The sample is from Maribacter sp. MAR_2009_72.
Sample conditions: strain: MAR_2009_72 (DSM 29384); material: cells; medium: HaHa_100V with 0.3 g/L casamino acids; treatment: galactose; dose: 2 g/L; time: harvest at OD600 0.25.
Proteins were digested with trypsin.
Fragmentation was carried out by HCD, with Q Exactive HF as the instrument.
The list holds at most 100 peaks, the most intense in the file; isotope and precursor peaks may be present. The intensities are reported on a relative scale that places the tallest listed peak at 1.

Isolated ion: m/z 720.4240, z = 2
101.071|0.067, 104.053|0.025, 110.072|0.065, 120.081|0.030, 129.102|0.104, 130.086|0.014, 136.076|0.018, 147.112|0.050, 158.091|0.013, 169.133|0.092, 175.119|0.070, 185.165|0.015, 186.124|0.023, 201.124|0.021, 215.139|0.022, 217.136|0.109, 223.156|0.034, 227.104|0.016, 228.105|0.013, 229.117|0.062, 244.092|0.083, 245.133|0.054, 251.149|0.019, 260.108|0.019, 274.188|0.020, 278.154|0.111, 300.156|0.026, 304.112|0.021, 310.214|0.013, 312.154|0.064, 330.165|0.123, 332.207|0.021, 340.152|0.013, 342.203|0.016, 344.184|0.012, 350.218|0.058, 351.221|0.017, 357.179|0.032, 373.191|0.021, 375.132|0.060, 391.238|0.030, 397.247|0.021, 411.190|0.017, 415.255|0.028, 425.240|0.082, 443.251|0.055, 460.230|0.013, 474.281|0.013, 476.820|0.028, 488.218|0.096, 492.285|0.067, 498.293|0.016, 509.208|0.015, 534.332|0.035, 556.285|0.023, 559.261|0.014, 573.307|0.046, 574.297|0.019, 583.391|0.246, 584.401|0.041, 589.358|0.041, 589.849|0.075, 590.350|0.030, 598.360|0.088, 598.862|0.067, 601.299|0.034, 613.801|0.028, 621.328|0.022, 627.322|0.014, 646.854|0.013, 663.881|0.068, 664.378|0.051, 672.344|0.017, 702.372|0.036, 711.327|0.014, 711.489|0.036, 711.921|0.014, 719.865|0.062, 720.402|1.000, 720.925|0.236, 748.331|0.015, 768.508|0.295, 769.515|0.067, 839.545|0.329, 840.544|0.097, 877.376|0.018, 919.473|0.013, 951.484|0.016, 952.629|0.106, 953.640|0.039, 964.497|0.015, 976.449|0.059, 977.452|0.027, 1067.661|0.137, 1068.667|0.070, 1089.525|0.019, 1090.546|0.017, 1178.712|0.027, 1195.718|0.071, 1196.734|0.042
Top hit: LMQDLAGKPVIVR 0.99
PTMs: none; Error: +0.3 ppm; Intensity explained: 48%; Observed mass: 1438.833 Da
Fragment annotation: 101.071 -> imm. Q, 104.053 -> imm. M, 158.091 -> y1-NH3, 175.119 -> y1, 186.124 -> internal-GK, 201.124 -> internal-DL-CO, 217.136 -> a2, 229.117 -> internal-DL, 244.092 -> internal-QD, 245.133 -> b2, 260.108 -> internal-MQ, 274.188 -> y2, 300.156 -> internal-DLA, 310.214 -> internal-PVI, 357.179 -> internal-QDL, 373.191 -> b3, 375.132 -> internal-MQD, 476.820 -> y9 2+, 488.218 -> b4, 534.332 -> y10 2+, 573.307 -> a5, 583.391 -> y5, 589.358 -> y11-H2O 2+, 589.849 -> y11-NH3 2+, 590.350 -> y11-NH3 2+ 13C, 598.360 -> y11 2+, 598.862 -> y11 2+ 13C, 601.299 -> b5, 663.881 -> y12 2+, 664.378 -> y12 2+ 13C, 672.344 -> b6, 711.489 -> y6, 711.921 -> precursor-NH3 2+, 768.508 -> y7, 769.515 -> y7 13C, 839.545 -> y8, 840.544 -> y8 13C, 952.629 -> y9, 953.640 -> y9 13C, 1067.661 -> y10, 1068.667 -> y10 13C, 1195.718 -> y11